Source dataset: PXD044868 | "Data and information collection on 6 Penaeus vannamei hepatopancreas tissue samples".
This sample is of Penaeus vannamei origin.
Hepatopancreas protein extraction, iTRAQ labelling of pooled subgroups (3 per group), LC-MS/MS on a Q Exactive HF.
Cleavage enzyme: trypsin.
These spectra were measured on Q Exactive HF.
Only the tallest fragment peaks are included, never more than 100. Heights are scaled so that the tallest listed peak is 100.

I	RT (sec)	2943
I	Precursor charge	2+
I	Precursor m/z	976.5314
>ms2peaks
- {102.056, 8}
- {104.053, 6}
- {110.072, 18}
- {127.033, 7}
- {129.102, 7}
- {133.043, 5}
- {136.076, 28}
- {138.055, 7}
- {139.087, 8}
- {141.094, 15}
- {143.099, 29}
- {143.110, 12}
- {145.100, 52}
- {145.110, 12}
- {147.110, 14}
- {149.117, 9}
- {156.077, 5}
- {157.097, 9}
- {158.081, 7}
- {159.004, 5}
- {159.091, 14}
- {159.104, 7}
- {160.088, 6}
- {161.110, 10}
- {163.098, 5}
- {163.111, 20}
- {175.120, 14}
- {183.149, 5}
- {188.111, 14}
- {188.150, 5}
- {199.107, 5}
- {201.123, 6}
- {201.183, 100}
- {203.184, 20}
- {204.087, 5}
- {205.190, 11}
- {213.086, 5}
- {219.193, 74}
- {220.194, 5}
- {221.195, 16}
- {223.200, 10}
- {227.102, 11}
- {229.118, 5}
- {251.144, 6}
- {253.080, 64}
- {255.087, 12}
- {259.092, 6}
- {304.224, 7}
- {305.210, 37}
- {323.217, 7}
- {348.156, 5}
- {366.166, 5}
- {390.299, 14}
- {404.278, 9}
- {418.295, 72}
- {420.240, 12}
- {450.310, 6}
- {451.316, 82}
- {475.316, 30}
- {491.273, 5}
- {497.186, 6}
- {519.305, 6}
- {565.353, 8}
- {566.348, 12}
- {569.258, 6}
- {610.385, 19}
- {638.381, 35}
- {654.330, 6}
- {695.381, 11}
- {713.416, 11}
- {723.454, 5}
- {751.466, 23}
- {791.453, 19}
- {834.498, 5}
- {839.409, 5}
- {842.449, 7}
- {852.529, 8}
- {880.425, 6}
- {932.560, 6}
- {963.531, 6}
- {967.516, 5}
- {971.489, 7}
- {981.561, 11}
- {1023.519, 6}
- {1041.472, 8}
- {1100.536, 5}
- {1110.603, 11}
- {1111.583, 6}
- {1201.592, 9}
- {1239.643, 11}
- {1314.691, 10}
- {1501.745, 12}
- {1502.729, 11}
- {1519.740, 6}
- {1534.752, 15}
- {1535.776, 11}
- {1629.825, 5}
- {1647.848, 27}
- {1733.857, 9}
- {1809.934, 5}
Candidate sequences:
- (+304.21)-LGYLTEEEFDK(+304.21) (prob. 0.99)
PTMs: an iTRAQ 8-plex tag on the N-terminus and an iTRAQ 8-plex tag on K11; Elemental formula: C75[13C]14H138N18[15N]2O28; Explained intensity: 32%; Bond coverage: 10 of 10; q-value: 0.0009; Measured neutral mass: 1951.048 Da
Peak assignments:
- y1, 451.316
- y2, 566.348
- y3, 713.416
- y4, 842.449
- y5, 971.489
- y6, 1100.536
- y7, 1201.592
- y8, 1314.691
- y10, 1534.752
- b1, 418.295
- b2, 475.316
- b3, 638.381
- b4, 751.466
- b5, 852.529
- b6, 981.561
- b7, 1110.603
- b8, 1239.643
- b10, 1501.745
- b5-H2O, 834.498
- b6-H2O, 963.531
- a1, 390.299
- a3, 610.385
- precursor-H2O^2+, 967.516
- Imm-E, 102.056
- Imm-Y, 136.076